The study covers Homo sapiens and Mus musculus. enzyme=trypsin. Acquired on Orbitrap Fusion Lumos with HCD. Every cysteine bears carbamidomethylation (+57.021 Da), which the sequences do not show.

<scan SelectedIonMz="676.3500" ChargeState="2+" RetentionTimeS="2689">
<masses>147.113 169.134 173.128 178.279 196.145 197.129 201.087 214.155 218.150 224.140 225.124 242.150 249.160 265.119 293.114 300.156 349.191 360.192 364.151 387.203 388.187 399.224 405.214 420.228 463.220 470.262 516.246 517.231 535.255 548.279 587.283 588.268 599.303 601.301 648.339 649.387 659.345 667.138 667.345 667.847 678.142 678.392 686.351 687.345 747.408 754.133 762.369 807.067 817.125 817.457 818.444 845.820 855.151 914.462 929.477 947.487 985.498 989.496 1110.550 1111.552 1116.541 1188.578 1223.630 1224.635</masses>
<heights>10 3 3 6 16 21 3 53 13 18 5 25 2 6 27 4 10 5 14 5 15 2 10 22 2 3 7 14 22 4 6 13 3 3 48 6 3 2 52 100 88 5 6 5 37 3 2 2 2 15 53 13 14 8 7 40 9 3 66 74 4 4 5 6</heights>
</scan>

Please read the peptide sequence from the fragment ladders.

Precursor: m/z 676.3500; charge: 2+; neutral mass: 1350.685 Da.

y series from the C-terminal end, starting value H2O + H+ (19.018):
y1 147.113: +128.095 = K
y2 218.150: +71.037 = A
y3 349.191: +131.041 = M
y4 420.228: +71.037 = A
y5 535.255: +115.027 = D
y6 648.339: +113.084 = L/I
y7 747.408: +99.069 = V
y8 818.444: +71.036 = A
y9 947.487: +129.043 = E
y10 1110.550: +163.063 = Y
y11 1223.630: +113.080 = L/I
Last y ion to MH+: 128.06 = Q

For the b series, read from the N-terminus and start from a proton (1.007):
b2 242.150: +241.143 = a mass that would fit L/I + Q
b3 405.214: +163.064 = Y

The sequence assigned to this spectrum is QLYEAVLDAMAK, and its computed mass is 1350.685 Da. Note that the steps do not separate L from I.

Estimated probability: 0.99
Peaks accounted for: 147.11 -> y1, 218.15 -> y2, 349.19 -> y3, 420.23 -> y4, 535.26 -> y5, 648.34 -> y6, 747.41 -> y7, 818.44 -> y8, 947.49 -> y9, 1110.55 -> y10, 1223.63 -> y11, 242.15 -> b2, 405.21 -> b3, 929.48 -> y9-H2O, 224.14 -> b2-H2O, 225.12 -> b2-NH3, 387.20 -> b3-H2O, 388.19 -> b3-NH3, 516.25 -> b4-H2O, 517.23 -> b4-NH3, 587.28 -> b5-H2O, 588.27 -> b5-NH3, 686.35 -> b6-H2O, 914.46 -> b8-H2O, 985.50 -> b9-H2O, 1116.54 -> b10-H2O, 214.16 -> a2, 667.35 -> p-H2O^2+, 201.09 -> internal EA, 265.12 -> internal YE-CO, 293.11 -> internal YE, 300.16 -> internal EAV, 364.15 -> internal YEA, 399.22 -> internal AVLD, 463.22 -> internal YEAV, 1111.55 -> y10 iso1, 1224.64 -> y11 iso1